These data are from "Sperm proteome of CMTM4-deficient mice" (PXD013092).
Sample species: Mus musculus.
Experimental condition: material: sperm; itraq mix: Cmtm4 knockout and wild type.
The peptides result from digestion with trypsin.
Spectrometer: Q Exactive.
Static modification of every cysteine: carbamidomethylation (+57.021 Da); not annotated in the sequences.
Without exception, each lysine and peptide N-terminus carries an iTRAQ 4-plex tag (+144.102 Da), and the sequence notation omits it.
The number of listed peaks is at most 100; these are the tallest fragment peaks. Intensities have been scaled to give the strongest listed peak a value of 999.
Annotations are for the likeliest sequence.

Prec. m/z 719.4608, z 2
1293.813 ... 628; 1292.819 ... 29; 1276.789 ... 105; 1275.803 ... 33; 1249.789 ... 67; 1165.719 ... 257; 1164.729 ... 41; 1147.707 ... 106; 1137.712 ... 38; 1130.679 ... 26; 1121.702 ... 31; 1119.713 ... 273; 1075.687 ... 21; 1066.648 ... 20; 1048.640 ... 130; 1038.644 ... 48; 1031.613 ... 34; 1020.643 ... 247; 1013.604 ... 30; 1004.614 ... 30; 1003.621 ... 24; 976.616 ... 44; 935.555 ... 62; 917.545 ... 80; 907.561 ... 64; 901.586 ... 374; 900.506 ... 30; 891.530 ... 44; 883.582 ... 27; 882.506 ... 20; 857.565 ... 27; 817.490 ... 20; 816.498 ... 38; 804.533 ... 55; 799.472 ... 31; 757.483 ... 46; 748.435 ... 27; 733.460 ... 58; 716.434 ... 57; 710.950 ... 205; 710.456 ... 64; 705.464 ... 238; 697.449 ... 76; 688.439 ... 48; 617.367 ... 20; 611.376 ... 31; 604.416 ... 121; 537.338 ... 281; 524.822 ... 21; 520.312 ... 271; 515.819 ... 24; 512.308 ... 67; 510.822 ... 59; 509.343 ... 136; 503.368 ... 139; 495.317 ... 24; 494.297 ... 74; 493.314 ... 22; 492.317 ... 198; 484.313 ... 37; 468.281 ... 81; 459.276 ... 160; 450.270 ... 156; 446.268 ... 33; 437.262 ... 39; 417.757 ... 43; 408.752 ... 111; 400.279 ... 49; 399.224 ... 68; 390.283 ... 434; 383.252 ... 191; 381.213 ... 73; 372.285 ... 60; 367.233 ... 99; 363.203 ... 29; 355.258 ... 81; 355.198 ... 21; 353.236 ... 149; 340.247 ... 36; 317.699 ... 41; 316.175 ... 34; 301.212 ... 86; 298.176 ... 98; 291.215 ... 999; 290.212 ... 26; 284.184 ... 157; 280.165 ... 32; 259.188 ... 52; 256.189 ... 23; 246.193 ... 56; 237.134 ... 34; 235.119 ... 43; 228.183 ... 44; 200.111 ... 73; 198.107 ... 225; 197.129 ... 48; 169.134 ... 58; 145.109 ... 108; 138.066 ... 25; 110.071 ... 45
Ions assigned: [(291.22, "y1"), (390.28, "y2"), (901.59, "y7"), (537.34, "b3"), (1119.71, "a9"), (520.31, "b3-NH3"), (1020.64, "a8"), (705.46, "y5"), (710.95, "p-NH3^2"), (383.25, "b2-NH3"), (459.28, "b7-H2O^2"), (353.24, "y5^2"), (503.37, "y3"), (509.34, "a3"), (1048.64, "b8"), (604.42, "y4"), (408.75, "b6-H2O^2"), (145.11, "tag ion"), (1147.71, "b9"), (367.23, "b5^2"), (298.18, "int(PVT)"), (301.21, "b1"), (468.28, "b7^2"), (917.55, "b7-H2O"), (399.22, "int(PVTT)"), (512.31, "int(PVTTL)"), (710.46, "p-H2O^2"), (907.56, "a7"), (935.56, "b7"), (372.29, "a2"), (510.82, "y8-H2O^2"), (169.13, "int(PV-CO)"), (733.46, "b5"), (716.43, "b5-NH3"), (804.53, "y6"), (400.28, "b2"), (197.13, "int(PV)"), (688.44, "y5-NH3"), (1038.64, "y8"), (110.07, "Imm-H"), (417.76, "b6^2"), (235.12, "int(HP)"), (1137.71, "y9"), (816.50, "b6-H2O"), (1031.61, "b8-NH3"), (237.13, "int(VH)"), (280.17, "int(PVT-H2O)"), (611.38, "int(PVTTLV)"), (883.58, "y7-H2O"), (1130.68, "b9-NH3"), (515.82, "b8-H2O^2"), (524.82, "b8^2"), (617.37, "b4-NH3")]
Assignment: RVHPVTTLVK
Confidence: very strong, 99%
Modified residues: only the fixed ones
Chemical formula: C60[13C]6H116N18[15N]2O15
Theoretical neutral mass: 1436.9071 Da
Precursor mass error: -0.0 ppm
Intensity explained: 66%
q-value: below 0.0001
Source protein: L-lactate dehydrogenase C chain (Ldhc, P00342)
Residues: 269-278
Measured neutral mass: 1436.907 Da